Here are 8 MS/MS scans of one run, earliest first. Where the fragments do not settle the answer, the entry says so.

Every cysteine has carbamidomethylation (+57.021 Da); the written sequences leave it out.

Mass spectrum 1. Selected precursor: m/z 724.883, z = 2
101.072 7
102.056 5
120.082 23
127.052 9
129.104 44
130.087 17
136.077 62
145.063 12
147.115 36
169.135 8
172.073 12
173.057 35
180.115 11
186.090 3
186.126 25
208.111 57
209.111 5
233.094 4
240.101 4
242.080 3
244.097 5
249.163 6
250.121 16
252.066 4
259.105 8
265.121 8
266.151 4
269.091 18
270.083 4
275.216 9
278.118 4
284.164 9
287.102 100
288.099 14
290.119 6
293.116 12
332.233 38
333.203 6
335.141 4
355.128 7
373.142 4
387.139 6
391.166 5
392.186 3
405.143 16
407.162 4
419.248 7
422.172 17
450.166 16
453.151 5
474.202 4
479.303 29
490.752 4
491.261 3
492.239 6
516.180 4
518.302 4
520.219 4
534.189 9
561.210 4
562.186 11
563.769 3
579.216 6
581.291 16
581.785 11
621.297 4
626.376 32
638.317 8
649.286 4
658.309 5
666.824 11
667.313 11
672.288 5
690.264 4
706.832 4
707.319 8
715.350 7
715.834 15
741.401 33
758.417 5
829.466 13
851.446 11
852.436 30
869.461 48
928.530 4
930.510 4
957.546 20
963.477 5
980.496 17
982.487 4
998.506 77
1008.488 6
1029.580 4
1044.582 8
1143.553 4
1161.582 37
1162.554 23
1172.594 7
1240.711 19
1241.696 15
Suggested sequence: LYDEVAAQGEVVR
Probability: 0.40
Not ruled out: none
Precursor neutral mass: 1447.751 Da
Assignments: 101.072 imm Q, 102.056 imm E, 136.077 imm Y, 249.163 a2+, 392.186 b3+, 741.401 y7-NH3+, 758.417 y7+, 829.466 y8+, 928.530 y9+, 1172.594 y11+

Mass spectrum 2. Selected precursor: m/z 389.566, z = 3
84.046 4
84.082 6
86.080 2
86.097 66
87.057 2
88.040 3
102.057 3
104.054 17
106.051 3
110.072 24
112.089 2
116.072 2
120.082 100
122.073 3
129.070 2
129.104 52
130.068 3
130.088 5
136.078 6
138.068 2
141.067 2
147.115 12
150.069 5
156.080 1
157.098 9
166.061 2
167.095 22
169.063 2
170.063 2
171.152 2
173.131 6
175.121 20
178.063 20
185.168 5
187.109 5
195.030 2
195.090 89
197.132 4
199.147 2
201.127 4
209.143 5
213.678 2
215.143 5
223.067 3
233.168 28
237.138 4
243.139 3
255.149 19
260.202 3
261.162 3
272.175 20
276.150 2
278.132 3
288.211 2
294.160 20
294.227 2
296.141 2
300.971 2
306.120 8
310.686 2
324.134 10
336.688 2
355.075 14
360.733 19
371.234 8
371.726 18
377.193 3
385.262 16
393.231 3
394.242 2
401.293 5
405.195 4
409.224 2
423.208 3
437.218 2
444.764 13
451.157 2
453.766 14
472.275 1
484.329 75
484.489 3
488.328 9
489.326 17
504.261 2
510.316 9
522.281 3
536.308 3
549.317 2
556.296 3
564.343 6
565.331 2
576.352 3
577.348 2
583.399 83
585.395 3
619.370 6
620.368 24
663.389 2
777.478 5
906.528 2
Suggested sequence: FIEGHVVIPR
Probability: 0.99
Not ruled out: none
PTMs: none
Chemical formula: C55H87N15O13
Theoretical neutral mass: 1165.6608 Da
Bond coverage: 8 of 9
From protein: CD44 antigen (CD44, P16070)
Precursor neutral mass: 1165.676 Da
Assignments: 84.046 imm E-H2O, 86.097 imm L/I, 102.057 imm E, 110.072 imm H, 112.089 imm R-NH3, 120.082 imm F, 167.095 GH-CO internal, 171.152 VV-CO internal, 175.121 y1+, 195.090 GH internal, 199.147 VV internal, 209.143 HV-CO internal, 215.143 IE-CO internal, 233.168 a2+, 237.138 HV internal, 243.139 IE internal, 255.149 y2-NH3+, 261.162 b2+, 272.175 y2+, 294.160 GHV internal, 324.134 EGH internal, 360.733 y6++, 385.262 y3+, 393.231 GHVV internal, 437.218 IEGH internal, 444.764 y8-H2O++, 453.766 y8++, 484.329 y4+, 583.399 y5+, 777.478 y7+, 906.528 y8+

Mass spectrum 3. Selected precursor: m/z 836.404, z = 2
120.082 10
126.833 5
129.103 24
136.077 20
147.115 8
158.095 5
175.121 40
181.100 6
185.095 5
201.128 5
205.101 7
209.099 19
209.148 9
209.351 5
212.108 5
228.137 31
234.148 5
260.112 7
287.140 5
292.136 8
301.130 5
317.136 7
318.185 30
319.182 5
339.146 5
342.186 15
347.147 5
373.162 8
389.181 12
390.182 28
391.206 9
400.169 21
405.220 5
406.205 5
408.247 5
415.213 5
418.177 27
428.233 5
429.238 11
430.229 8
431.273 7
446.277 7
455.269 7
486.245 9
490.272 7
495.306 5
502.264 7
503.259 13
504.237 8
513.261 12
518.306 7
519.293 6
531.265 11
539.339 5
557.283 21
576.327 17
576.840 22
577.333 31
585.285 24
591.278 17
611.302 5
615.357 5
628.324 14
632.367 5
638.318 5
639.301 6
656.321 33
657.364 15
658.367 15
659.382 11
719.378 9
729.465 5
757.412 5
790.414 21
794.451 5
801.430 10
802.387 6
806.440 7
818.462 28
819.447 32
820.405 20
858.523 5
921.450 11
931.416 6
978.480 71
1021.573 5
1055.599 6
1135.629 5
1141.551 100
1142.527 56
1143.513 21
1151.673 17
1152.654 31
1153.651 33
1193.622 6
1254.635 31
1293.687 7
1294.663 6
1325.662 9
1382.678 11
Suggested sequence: TGMGAIYGMAQTTVDR
Probability: 0.99
Not ruled out: none
PTMs: none
Chemical formula: C69H114N20O24S2
Theoretical neutral mass: 1670.7756 Da
Bond coverage: 10 of 15
From protein: Sphingosine-1-phosphate lyase 1 (SGPL1, O95470)
Precursor neutral mass: 1670.793 Da
Assignments: 136.077 imm Y, 158.095 y1-NH3+, 175.121 y1+, 347.147 b4+, 390.182 a5+, 400.169 b5-H2O+, 405.220 GAIY internal, 418.177 b5+, 490.272 y4+, 513.261 b6-H2O+, 531.265 b6+, 719.378 y6+, 790.414 y7+, 921.450 y8+, 978.480 y9+, 1141.551 y10+, 1254.635 y11+, 1325.662 y12+, 1382.678 y13+

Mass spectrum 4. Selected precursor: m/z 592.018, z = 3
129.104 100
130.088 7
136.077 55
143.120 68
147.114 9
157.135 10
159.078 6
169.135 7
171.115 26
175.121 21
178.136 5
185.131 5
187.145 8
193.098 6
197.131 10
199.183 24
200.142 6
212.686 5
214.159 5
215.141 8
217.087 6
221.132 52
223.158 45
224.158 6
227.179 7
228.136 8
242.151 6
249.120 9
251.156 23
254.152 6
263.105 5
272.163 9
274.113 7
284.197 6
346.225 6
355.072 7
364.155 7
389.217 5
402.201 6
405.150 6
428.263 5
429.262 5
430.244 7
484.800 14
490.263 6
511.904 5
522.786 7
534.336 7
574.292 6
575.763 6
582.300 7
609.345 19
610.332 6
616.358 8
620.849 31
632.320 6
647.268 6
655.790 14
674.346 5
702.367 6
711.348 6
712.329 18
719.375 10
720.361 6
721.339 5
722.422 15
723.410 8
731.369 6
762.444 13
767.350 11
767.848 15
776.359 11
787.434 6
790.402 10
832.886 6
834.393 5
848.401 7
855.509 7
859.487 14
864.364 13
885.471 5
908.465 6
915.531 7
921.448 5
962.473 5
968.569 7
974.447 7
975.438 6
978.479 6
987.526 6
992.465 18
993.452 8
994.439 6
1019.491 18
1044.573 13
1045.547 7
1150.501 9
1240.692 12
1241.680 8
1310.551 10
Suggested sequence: HILGLPVGQHIYLSAR
Probability: 0.99
Not ruled out: none
PTMs: none
Chemical formula: C82H132N24O20
Theoretical neutral mass: 1773.0050 Da
Bond coverage: 8 of 15
From protein: NADH-cytochrome b5 reductase 3 (CYB5R3, P00387)
Precursor neutral mass: 1773.032 Da
Assignments: 136.077 imm Y, 175.121 y1+, 223.158 a2+, 251.156 b2+, 254.152 PVG internal, 272.163 LSA internal, 284.197 ILG internal, 346.225 b3-H2O+, 428.263 y4-H2O+, 430.244 y7++, 522.786 y9++, 534.336 b5+, 609.345 y5+, 620.849 y11++, 722.422 y6+, 762.444 y14++, 859.487 y7+, 915.531 b9+, 987.526 y8+, 1044.573 y9+, 1240.692 y11+

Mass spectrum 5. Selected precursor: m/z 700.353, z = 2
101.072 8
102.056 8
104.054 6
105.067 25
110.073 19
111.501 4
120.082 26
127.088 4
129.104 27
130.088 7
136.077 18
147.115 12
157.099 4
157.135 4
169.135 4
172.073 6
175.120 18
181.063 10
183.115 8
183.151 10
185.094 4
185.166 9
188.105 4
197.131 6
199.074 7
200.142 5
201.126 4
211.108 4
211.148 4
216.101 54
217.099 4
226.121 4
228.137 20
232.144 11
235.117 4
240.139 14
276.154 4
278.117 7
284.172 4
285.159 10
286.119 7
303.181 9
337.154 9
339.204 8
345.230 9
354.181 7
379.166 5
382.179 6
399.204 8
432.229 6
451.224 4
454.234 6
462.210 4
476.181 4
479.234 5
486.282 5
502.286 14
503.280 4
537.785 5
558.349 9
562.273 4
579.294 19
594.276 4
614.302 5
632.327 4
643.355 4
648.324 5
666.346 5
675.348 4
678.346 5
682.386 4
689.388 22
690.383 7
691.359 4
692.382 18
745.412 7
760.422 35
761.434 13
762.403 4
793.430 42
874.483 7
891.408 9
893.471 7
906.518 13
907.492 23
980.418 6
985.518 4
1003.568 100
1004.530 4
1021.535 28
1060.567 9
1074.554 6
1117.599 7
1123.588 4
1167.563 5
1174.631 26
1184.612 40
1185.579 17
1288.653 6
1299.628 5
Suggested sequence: SQYNFAMNVLGR
Probability: 0.99
Not ruled out: none
PTMs: none
Chemical formula: C61H94N18O18S
Theoretical neutral mass: 1398.6714 Da
Bond coverage: 9 of 11
From protein: Nuclear pore membrane glycoprotein 210 (NUP210, Q8TEM1)
Precursor neutral mass: 1398.691 Da
Assignments: 101.072 imm Q, 104.054 imm M, 120.082 imm F, 136.077 imm Y, 175.120 y1+, 188.105 a2+, 199.074 b2-NH3+, 216.101 b2+, 232.144 y2+, 345.230 y3+, 379.166 b3+, 476.181 b4-NH3+, 558.349 y5+, 648.324 y11-NH3++, 689.388 y6+, 760.422 y7+, 907.492 y8+, 1021.535 y9+, 1167.563 y10-NH3+, 1184.612 y10+

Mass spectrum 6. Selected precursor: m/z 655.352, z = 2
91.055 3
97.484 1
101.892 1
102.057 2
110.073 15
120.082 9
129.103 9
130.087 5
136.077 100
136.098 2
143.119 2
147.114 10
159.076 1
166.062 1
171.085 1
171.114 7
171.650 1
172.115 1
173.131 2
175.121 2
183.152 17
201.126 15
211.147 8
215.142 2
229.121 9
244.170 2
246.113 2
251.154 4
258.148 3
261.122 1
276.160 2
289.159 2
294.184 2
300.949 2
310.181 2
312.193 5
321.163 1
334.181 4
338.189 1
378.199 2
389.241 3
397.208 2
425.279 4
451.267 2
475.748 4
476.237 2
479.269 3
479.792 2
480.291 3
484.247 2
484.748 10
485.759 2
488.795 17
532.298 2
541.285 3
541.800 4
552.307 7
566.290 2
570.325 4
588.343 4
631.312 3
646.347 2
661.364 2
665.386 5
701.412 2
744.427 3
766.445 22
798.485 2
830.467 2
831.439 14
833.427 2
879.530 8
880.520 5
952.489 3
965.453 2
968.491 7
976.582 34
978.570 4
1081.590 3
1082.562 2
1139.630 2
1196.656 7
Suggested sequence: DILHSIFSSYK
Probability: 0.99
Not ruled out: none
PTMs: none
Chemical formula: C61H92N14O18
Theoretical neutral mass: 1308.6714 Da
Bond coverage: 9 of 10
From protein: Importin-5 (IPO5, O00410)
Precursor neutral mass: 1308.689 Da
Assignments: 110.073 imm H, 120.082 imm F, 129.103 y1-H2O+, 130.087 y1-NH3+, 136.077 imm Y, 147.114 y1+, 201.126 a2+, 229.121 b2+, 251.154 LH internal, 310.181 y2+, 397.208 y3+, 451.267 a4+, 475.748 y8-H2O++, 476.237 y8-NH3++, 479.269 b4+, 484.247 y4+, 484.748 y8++, 541.285 y9++, 566.290 b5+, 631.312 y5+, 646.347 precursor-H2O++, 661.364 b6-H2O+, 831.439 y7+, 968.491 y8+, 1081.590 y9+

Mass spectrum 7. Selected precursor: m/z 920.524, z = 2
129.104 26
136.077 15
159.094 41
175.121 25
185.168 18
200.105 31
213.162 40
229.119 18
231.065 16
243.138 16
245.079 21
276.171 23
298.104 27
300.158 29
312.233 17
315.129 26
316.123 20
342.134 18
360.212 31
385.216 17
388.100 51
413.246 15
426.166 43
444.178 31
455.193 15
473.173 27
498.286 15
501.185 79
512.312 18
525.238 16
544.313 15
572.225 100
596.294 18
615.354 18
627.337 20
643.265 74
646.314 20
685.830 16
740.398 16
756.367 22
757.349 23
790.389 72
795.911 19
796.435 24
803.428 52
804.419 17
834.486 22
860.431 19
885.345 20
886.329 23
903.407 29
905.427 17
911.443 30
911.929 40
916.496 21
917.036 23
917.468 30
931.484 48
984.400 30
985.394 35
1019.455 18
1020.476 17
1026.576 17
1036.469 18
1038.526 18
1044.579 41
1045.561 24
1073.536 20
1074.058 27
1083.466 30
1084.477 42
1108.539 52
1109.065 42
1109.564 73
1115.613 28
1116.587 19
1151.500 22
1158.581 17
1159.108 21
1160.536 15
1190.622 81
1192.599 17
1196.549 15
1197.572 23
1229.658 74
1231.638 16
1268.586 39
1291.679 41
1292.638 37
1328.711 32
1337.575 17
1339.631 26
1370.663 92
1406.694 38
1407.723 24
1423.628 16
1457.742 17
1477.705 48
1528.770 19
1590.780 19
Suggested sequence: VLVAEVNALQGMAAIGQR
Probability: 0.99
Not ruled out: none
PTMs: none
Chemical formula: C79H138N24O24S
Theoretical neutral mass: 1839.0037 Da
Bond coverage: 12 of 17
From protein: Nuclear pore complex protein Nup205 (NUP205, Q92621)
Precursor neutral mass: 1839.033 Da
Assignments: 175.121 y1+, 185.168 a2+, 213.162 b2+, 312.233 b3+, 512.312 b5+, 544.313 y5+, 615.354 y6+, 803.428 y8+, 931.484 y9+, 1044.579 y10+, 1115.613 y11+, 1229.658 y12+, 1328.711 y13+, 1457.742 y14+, 1528.770 y15+

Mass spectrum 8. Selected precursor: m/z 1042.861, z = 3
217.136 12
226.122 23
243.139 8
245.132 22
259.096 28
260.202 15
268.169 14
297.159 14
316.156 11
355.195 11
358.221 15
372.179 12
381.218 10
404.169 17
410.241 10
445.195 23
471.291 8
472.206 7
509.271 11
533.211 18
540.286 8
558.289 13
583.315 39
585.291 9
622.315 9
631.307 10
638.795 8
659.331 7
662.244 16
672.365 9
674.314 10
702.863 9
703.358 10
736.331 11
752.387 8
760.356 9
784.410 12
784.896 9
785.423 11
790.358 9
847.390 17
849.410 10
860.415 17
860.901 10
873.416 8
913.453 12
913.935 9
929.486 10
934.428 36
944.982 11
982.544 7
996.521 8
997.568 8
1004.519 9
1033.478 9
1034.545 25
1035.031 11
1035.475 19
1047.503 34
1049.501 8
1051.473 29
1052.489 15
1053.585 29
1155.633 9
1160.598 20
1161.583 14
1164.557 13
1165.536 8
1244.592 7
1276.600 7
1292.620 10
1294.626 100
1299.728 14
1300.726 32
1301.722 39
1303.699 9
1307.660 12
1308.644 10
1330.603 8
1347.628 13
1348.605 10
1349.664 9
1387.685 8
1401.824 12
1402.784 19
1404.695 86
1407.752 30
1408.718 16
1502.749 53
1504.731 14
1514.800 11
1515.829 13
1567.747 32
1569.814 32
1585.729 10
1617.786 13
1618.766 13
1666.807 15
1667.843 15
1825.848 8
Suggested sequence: SVEEITDNYPQAIVYPFIISSESYSFK
Probability: 0.99
Not ruled out: none
PTMs: none
Chemical formula: C145H212N30O47
Theoretical neutral mass: 3125.5121 Da
Bond coverage: 17 of 26
From protein: DNA-dependent protein kinase catalytic subunit (PRKDC, P78527)
Precursor neutral mass: 3125.561 Da
Assignments: 297.159 PQA internal, 316.156 b3+, 372.179 EEI internal, 381.218 y3+, 410.241 PQAI internal, 445.195 b4+, 558.289 b5+, 631.307 y5+, 659.331 b6+, 702.863 y12++, 703.358 y12++ isotope, 760.356 y6+, 847.390 y7+, 934.428 y8+, 1047.503 y9+, 1051.473 b9+, 1160.598 y10+, 1276.600 y22-NH3++, 1307.660 y11+, 1330.603 b12-NH3+, 1347.628 b12+, 1387.685 y12-NH3+, 1404.695 y12+, 1567.747 y13+, 1666.807 y14+

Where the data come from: Sample species: Homo sapiens. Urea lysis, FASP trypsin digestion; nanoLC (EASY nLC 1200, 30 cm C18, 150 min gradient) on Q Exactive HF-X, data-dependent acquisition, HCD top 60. Recorded for this sample: strain: HK-2; material: cells. The protease here was trypsin. Dissociation method: HCD.